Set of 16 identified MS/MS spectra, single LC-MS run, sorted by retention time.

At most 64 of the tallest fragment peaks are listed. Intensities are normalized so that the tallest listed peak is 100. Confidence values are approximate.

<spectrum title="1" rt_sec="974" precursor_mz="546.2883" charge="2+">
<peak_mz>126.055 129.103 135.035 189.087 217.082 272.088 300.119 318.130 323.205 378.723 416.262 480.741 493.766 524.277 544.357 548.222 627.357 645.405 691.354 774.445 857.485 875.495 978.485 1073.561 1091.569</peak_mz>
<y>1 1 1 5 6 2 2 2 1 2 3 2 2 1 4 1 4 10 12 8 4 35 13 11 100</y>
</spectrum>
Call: SETETKQRL, 0.99
PTMs: none
Precursor error: +0.2 ppm
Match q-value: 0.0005
Peaks accounted for: 1091.569 [p], 875.495 [y7], 645.405 [y5], 774.445 [y6], 217.082 [b2], 189.087 [a2], 857.485 [y7-H2O], 544.357 [y4], 416.262 [y3], 493.766 [y8-H2O(2+)], 480.741 [b8(2+)], 378.723 [y6-H2O(2+)], 318.130 [b3], 300.119 [b3-H2O], 323.205 [y5(2+)], 548.222 [b5]

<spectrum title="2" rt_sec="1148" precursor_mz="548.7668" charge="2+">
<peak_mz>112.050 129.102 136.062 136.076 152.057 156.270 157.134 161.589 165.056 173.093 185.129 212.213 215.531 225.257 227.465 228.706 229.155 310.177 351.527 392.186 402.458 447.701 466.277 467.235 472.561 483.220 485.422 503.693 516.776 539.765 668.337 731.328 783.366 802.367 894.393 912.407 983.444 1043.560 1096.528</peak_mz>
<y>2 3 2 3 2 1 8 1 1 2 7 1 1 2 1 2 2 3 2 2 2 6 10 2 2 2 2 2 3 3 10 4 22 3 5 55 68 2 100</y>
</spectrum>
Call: IAEDSDRKY, 0.99
PTMs: none
Precursor error: -0.6 ppm
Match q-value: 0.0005
Peaks accounted for: 1096.528 [p], 983.444 [y8], 912.407 [y7], 783.366 [y6], 668.337 [y5], 466.277 [y3], 157.134 [a2], 185.129 [b2], 447.701 [y7-H2O(2+)], 894.393 [y7-H2O], 539.765 [p-H2O(2+)], 136.076 [immonium Y], 310.177 [y2], 483.220 [y8-H2O(2+)], 392.186 [y6(2+)]

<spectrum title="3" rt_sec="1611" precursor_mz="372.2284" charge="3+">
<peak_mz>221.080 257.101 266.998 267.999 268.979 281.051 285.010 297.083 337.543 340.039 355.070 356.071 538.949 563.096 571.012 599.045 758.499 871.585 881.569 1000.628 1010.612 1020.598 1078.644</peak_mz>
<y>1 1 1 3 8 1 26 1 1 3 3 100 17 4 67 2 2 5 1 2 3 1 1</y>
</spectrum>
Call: NEIRSVKRL, 0.90
PTMs: none
Precursor error: +1.4 ppm
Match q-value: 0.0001
Peaks accounted for: 871.585 [y7], 1000.628 [y8], 758.499 [y6]

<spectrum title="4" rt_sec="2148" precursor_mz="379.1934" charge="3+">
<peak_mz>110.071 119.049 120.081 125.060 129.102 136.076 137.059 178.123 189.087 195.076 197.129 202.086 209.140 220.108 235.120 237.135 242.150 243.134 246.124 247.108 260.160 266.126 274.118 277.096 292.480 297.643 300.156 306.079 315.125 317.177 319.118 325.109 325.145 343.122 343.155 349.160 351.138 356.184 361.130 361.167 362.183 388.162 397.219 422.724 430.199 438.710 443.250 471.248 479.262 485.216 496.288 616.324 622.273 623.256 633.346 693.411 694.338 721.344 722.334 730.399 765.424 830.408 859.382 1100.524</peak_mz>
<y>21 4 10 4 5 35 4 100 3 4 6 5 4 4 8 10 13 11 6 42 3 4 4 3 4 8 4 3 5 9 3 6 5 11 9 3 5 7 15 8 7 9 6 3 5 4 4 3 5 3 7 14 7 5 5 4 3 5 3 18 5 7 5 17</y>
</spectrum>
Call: QYNPHVHQL, 0.99
PTMs: none
Precursor error: +1.2 ppm
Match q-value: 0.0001
Peaks accounted for: 136.076 [immonium Y], 110.071 [immonium H], 730.399 [y6], 616.324 [y5-NH3], 242.150 [y2-H2O], 243.134 [y2-NH3], 317.177 [y5(2+)], 388.162 [b3-H2O], 496.288 [y4], 622.273 [b5-H2O], 397.219 [y3], 859.382 [b7-NH3], 623.256 [b5-NH3], 479.262 [y4-NH3], 721.344 [b6-H2O], 430.199 [b7-NH3(2+)], 633.346 [y5], 438.710 [b7(2+)], 274.118 [b2-H2O], 471.248 [int. PHVH], 349.160 [int. NPH], 485.216 [b4-H2O], 260.160 [y2], 422.724 [y7(2+)]

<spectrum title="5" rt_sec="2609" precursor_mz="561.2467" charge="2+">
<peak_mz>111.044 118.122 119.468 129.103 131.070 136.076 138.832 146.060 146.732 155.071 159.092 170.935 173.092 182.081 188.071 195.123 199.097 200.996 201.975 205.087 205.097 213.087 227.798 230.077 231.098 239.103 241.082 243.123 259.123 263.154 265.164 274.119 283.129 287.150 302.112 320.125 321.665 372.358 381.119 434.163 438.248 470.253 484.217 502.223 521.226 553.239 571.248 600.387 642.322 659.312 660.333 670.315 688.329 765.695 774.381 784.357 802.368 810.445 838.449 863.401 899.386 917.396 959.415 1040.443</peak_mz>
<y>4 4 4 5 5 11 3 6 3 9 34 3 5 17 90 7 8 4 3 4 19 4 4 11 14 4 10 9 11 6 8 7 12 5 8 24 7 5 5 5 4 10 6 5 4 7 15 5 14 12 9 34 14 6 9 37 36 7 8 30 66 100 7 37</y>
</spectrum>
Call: EESRSVNDW, 0.99
PTMs: none
Precursor error: +0.3 ppm
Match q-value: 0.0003
Peaks accounted for: 917.396 [b8], 899.386 [b8-H2O], 784.357 [b7-H2O], 802.368 [b7], 670.315 [b6-H2O], 159.092 [immonium W], 863.401 [y7], 320.125 [y2], 205.097 [y1], 571.248 [b5-H2O], 688.329 [b6], 231.098 [a2], 230.077 [int. ND], 241.082 [b2-H2O], 660.333 [a6], 302.112 [y2-H2O], 484.217 [b4-H2O], 502.223 [b4], 434.163 [y3]

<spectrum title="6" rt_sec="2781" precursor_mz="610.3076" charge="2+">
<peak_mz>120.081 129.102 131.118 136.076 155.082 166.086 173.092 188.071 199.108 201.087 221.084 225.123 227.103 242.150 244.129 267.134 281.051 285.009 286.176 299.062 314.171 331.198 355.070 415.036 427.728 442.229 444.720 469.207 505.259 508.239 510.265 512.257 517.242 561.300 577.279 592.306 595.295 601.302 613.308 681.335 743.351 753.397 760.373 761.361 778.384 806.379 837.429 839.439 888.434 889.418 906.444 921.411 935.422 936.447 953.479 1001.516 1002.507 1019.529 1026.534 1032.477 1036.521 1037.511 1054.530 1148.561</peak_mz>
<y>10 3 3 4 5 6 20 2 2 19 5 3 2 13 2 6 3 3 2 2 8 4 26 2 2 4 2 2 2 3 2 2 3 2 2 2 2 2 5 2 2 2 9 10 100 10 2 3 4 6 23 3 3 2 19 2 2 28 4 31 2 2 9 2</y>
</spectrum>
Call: AELQPRGSNTF, 0.99
PTMs: none
Precursor error: +1.1 ppm
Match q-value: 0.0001
Peaks accounted for: 778.384 [y7], 1019.529 [y9], 906.444 [y8], 173.092 [a2], 201.087 [b2], 953.479 [b9], 242.150 [int. LQ], 761.361 [y7-NH3], 120.081 [immonium F], 1054.530 [b10], 760.373 [y7-H2O], 314.171 [b3], 166.086 [y1], 889.418 [y8-NH3], 267.134 [y2], 613.308 [int. PRGSNT], 888.434 [y8-H2O], 442.229 [b4], 1026.534 [a10], 839.439 [b8], 1036.521 [b10-H2O], 1001.516 [y9-H2O], 444.720 [y8-H2O(2+)], 1037.511 [b10-NH3], 601.302 [p-H2O(2+)], 512.257 [int. PRGSN], 936.447 [b9-NH3], 1002.507 [y9-NH3], 510.265 [y9(2+)], 681.335 [y6], 286.176 [a3], 1148.561 [y10]

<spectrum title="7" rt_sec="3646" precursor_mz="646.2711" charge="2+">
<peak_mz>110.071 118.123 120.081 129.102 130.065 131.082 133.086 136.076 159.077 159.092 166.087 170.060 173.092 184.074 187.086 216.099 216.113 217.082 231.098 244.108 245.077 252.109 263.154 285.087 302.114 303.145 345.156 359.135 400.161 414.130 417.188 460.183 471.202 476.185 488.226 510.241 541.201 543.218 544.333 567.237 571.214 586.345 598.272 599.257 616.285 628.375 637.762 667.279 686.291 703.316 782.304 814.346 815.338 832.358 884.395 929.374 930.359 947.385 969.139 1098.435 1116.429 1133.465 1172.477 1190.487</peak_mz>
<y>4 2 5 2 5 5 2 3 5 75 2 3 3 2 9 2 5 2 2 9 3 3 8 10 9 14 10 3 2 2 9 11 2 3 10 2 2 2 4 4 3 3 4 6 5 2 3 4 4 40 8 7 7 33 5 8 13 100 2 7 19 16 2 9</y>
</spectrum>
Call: TGWDESQANHF, 0.99
PTMs: none
Precursor error: +0.9 ppm
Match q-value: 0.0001
Peaks accounted for: 947.385 [y8], 159.092 [immonium W], 703.316 [y6], 832.358 [y7], 1116.429 [y9-NH3], 1133.465 [y9], 303.145 [y2], 930.359 [y8-NH3], 460.183 [b4], 488.226 [y4], 345.156 [b3], 417.188 [y3], 1190.487 [y10], 244.108 [int. GW], 302.114 [int. WD], 929.374 [y8-H2O], 814.346 [y7-H2O], 815.338 [y7-NH3], 599.257 [y5-NH3], 616.285 [y5], 120.081 [immonium F], 159.077 [b2], 131.082 [a2], 216.113 [int. GW-CO], 567.237 [y9(2+)], 110.071 [immonium H], 686.291 [y6-NH3], 637.762 [p-NH3(2+)], 359.135 [int. GWD], 252.109 [int. NH], 245.077 [int. DE], 571.214 [b5-H2O], 400.161 [y3-NH3], 1172.477 [y10-H2O], 217.082 [int. ES], 216.099 [int. SQ], 471.202 [y4-NH3], 166.087 [y1]

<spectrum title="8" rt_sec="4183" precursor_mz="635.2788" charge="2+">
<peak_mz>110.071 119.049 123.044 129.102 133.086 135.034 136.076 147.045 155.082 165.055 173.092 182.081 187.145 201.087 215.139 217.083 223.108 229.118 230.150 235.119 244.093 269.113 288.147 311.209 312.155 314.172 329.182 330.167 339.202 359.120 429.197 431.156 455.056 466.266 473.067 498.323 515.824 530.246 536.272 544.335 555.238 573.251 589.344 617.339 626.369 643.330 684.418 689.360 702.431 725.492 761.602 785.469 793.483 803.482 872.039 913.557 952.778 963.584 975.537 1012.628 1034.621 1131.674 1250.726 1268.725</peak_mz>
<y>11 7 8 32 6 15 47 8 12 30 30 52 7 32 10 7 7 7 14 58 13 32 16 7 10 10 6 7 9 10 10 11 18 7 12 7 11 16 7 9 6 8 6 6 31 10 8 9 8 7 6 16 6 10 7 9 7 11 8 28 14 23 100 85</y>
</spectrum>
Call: AELDTLNEDSY, 0.99
PTMs: none
Precursor error: +1.7 ppm
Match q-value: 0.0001
Peaks accounted for: 182.081 [y1], 136.076 [immonium Y], 269.113 [y2], 201.087 [b2], 173.092 [a2], 530.246 [b5], 643.330 [b6], 312.155 [int. LDT-H2O], 314.172 [b3], 359.120 [int. NED], 429.197 [b4], 330.167 [int. LDT], 329.182 [int. TLN]

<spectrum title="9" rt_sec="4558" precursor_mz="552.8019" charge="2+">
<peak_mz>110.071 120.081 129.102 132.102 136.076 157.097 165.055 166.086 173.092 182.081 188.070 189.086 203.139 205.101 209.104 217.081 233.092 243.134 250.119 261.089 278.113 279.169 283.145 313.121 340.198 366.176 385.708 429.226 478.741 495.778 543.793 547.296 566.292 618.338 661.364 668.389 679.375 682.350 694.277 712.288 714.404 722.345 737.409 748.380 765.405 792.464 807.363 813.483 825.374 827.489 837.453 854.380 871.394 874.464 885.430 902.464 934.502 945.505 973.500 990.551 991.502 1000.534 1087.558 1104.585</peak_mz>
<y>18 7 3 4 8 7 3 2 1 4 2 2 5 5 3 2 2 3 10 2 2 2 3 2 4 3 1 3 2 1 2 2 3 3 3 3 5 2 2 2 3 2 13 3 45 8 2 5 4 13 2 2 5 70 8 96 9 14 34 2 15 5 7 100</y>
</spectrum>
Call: NYLRAFHAL, 0.99
PTMs: none
Precursor error: +1.5 ppm
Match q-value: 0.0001
Peaks accounted for: 902.464 [b7], 874.464 [a7], 765.405 [b6], 973.500 [b8], 110.071 [immonium H], 945.505 [a8], 737.409 [a6], 827.489 [y7], 250.119 [a2], 885.430 [b7-NH3], 136.076 [immonium Y], 120.081 [immonium F], 203.139 [y2], 340.198 [y3], 132.102 [y1], 748.380 [b6-NH3], 618.338 [b5], 714.404 [y6], 209.104 [int. HA], 261.089 [b2-NH3], 278.113 [b2], 547.296 [b4], 478.741 [b8-NH3(2+)], 990.551 [y8], 543.793 [p-H2O(2+)], 495.778 [y8(2+)]

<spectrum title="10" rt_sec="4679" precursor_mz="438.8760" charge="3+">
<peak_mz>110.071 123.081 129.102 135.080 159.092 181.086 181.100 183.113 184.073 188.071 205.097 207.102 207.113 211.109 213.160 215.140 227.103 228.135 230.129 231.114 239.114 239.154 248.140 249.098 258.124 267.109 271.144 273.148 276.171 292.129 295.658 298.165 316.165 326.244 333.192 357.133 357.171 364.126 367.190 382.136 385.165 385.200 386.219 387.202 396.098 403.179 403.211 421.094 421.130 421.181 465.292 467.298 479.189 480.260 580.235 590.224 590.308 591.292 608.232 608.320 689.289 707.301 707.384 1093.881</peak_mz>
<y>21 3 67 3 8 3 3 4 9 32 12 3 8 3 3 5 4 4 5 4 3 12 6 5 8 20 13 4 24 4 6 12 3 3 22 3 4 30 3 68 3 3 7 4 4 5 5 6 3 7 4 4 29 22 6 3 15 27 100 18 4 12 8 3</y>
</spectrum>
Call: HEDPEVQFKW, 0.99
PTMs: none
Precursor error: +1.6 ppm
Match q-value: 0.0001
Peaks accounted for: 608.232 [b5], 382.136 [b3], 364.126 [b3-H2O], 479.189 [b4], 591.292 [y4-NH3], 276.171 [int. FK], 333.192 [y2], 480.260 [y3], 110.071 [immonium H], 267.109 [b2], 608.320 [y4], 590.308 [y4-H2O], 707.301 [b6], 205.097 [y1], 707.384 [y5], 159.092 [immonium W], 580.235 [a5], 249.098 [b2-H2O], 689.289 [b6-H2O], 227.103 [int. PE], 228.135 [int. VQ], 316.165 [y2-NH3], 239.114 [a2], 590.224 [b5-H2O]

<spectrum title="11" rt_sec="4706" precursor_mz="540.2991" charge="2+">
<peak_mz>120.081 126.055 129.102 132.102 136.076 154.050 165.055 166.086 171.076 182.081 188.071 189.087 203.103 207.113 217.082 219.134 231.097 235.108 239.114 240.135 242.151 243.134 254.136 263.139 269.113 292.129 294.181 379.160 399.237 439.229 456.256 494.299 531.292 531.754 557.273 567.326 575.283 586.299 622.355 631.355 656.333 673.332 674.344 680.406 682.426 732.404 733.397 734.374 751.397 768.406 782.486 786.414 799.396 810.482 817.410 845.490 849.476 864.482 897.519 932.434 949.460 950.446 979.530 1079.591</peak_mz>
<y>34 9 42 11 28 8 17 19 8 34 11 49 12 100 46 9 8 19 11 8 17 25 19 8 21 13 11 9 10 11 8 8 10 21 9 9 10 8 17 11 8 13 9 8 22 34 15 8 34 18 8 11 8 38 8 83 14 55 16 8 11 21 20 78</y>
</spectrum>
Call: SFITHSLKF, 0.99
PTMs: none
Precursor error: +2.3 ppm
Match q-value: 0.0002
Peaks accounted for: 207.113 [a2], 845.490 [y7], 1079.591 [p], 732.404 [y6], 120.081 [immonium F], 235.108 [b2], 166.086 [y1], 768.406 [b7-H2O], 673.332 [b6], 786.414 [b7], 631.355 [y5], 294.181 [y2], 439.229 [int. ITHS], 531.292 [p-H2O(2+)], 494.299 [y4], 586.299 [b5]
Likely co-fragmented peptide: GEIRLLQSY/2 at m/z 539.80, with 182.081 [y1], 269.113 [y2], 456.256 [b4], 682.426 [b6], 810.482 [b7], 897.519 [b8]

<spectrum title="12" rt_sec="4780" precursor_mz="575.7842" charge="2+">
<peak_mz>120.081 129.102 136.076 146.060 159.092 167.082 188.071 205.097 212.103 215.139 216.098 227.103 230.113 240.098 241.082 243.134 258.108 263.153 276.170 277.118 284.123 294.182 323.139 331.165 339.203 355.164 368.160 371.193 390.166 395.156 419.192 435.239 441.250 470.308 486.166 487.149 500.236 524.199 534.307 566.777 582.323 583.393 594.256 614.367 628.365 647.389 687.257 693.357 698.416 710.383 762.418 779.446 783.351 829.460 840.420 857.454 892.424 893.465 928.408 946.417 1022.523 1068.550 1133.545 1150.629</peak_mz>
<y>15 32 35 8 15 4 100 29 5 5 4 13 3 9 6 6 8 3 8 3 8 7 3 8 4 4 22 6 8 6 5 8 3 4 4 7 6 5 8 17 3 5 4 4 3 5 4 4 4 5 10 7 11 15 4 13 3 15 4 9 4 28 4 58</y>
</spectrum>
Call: QEMDLVRM[+15.9949]L, 0.90
PTMs: oxidation on M8
Precursor error: +1.4 ppm
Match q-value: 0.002
Peaks accounted for: 566.777 [p-H2O(2+)], 893.465 [y7], 829.460 [y7-CH4SO], 762.418 [y6], 240.098 [b2-H2O], 534.307 [y4], 435.239 [y3], 258.108 [b2], 487.149 [b4-NH3], 241.082 [b2-NH3], 647.389 [y5], 583.393 [y5-CH4SO], 215.139 [y2-CH4SO], 486.166 [b4-H2O], 698.416 [y6-CH4SO], 470.308 [y4-CH4SO], 230.113 [a2]
Likely co-fragmented peptide: IEQEGPEYW/2 at m/z 575.76, with 205.097 [y1], 243.134 [b2], 368.160 [y2], 371.193 [b3], 500.236 [b4], 594.256 [y4], 783.351 [b7], 946.417 [b8]

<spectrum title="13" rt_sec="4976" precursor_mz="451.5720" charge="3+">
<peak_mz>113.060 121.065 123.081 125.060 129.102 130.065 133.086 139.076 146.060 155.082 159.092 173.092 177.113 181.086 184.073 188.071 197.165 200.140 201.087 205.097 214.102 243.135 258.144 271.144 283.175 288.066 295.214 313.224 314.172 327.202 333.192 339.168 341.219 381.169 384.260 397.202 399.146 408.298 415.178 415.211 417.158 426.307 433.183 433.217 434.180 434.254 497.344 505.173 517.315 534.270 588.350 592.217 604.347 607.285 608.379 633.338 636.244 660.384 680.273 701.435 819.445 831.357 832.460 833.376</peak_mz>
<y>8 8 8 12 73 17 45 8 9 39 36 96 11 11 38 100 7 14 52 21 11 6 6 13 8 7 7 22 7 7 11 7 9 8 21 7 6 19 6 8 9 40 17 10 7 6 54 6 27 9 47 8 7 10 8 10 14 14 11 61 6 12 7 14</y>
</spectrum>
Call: KEYWLVKNSW, 0.90
PTMs: none
Precursor error: +1.3 ppm
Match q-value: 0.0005
Peaks accounted for: 159.092 [immonium W], 205.097 [y1], 607.285 [b4], 633.338 [y5], 534.270 [y4], 121.065 [b2-NH3(2+)], 819.445 [b6], 258.144 [b2]

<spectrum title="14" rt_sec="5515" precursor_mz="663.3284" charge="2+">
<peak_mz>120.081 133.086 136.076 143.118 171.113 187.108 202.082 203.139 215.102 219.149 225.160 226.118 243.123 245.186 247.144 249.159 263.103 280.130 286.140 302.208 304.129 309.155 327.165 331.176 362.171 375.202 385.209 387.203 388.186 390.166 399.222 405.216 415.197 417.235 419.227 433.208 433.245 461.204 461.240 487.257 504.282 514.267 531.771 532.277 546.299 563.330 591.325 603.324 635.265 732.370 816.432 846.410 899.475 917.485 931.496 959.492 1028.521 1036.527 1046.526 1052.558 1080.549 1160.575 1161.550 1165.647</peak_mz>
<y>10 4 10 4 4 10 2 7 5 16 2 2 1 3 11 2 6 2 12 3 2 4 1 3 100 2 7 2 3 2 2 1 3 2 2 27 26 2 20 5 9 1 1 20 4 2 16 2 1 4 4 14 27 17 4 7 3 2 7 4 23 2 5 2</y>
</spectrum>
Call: REFLGENISNF, 0.90
PTMs: none
Precursor error: +0.8 ppm
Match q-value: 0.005
Peaks accounted for: 846.410 [b7], 120.081 [immonium F], 959.492 [b8], 1046.526 [b9], 263.103 [y2-NH3], 732.370 [b6], 931.496 [a8], 546.299 [b4], 1028.521 [b9-H2O], 415.197 [b7-NH3(2+)], 1160.575 [b10], 280.130 [y2], 603.324 [b5]

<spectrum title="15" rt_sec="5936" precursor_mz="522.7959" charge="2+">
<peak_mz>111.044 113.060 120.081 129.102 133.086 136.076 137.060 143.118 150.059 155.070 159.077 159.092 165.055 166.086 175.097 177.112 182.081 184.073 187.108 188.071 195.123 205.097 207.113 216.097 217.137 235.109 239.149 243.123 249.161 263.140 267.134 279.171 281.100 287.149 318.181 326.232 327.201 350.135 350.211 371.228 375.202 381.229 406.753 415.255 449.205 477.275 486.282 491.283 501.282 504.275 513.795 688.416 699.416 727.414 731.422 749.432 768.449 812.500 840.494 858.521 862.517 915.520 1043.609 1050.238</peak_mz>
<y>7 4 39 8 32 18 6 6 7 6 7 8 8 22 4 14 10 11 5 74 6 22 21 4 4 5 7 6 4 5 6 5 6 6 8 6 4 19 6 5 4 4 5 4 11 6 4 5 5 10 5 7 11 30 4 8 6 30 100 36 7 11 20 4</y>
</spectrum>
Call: GEGIRTLLW, 0.99
PTMs: none
Precursor error: +0.8 ppm
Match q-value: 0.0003
Peaks accounted for: 840.494 [b8], 858.521 [y7], 812.500 [a8], 727.414 [b7], 205.097 [y1], 699.416 [a7], 159.092 [immonium W], 318.181 [y2], 688.416 [y5], 159.077 [a2], 513.795 [p-H2O(2+)], 216.097 [a3]

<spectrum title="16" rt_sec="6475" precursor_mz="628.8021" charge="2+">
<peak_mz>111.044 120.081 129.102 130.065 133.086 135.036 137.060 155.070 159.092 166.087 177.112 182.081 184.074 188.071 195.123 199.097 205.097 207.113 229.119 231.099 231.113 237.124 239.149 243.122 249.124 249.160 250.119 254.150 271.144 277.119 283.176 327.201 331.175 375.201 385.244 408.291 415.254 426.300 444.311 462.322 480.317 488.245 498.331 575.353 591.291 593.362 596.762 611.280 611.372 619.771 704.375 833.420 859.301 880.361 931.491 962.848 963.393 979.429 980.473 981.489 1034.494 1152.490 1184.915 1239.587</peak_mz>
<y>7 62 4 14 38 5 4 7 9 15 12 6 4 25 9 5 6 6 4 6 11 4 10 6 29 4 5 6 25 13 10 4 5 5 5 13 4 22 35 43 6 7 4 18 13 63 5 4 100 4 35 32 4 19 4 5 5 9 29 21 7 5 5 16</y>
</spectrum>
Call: EFFEIRTEW, 0.99
PTMs: none
Precursor error: +1.8 ppm
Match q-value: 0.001
Peaks accounted for: 120.081 [immonium F], 704.375 [y5], 833.420 [y6], 980.473 [y7], 249.124 [a2], 591.291 [y4], 277.119 [b2], 159.092 [immonium W], 1034.494 [b8-H2O], 205.097 [y1]

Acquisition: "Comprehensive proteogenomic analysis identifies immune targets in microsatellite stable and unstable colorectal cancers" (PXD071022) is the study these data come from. Sample origin: Homo sapiens. Sample conditions: material: primary tumor tissue (sigmoid colon); clinical group: colon adenocarcinoma; extract: HLA class I peptides (W6/32 immunoprecipitation). The peptides were not produced by a protease digestion step. Spectra from Orbitrap Ascend.